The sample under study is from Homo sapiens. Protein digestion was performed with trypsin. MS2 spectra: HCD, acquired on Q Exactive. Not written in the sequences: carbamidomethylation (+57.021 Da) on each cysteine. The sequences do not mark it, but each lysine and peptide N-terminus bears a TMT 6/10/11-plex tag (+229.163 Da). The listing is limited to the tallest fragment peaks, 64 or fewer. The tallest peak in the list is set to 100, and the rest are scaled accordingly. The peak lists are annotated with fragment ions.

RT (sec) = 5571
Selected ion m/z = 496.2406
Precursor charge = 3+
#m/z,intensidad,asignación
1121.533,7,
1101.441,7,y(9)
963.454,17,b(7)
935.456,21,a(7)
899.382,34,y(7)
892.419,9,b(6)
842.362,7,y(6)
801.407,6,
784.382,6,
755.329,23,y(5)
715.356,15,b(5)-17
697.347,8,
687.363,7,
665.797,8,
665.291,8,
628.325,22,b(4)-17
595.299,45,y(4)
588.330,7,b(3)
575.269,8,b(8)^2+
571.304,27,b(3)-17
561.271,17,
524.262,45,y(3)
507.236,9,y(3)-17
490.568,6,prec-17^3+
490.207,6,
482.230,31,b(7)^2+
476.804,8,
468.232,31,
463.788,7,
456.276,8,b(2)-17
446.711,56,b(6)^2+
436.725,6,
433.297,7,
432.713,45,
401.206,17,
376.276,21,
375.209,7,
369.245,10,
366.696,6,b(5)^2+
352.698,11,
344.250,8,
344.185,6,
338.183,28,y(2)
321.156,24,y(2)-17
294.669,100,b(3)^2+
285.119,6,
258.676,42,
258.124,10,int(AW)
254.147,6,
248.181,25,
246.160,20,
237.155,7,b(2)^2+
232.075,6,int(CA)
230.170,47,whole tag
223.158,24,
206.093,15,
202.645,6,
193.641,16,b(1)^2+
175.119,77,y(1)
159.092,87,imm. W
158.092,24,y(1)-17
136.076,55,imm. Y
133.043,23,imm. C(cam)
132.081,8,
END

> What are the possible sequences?
  RSDGSCAWYR: near certain

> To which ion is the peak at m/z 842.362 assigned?
m/z 842.362 = y(6); the last 6 residues (SCAWYR), charge 1+.

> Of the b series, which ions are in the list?
b1, b2, b3, b5, b6, b7 and b8.

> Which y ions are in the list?
y1, y2, y3, y4, y5, y6, y7 and y9.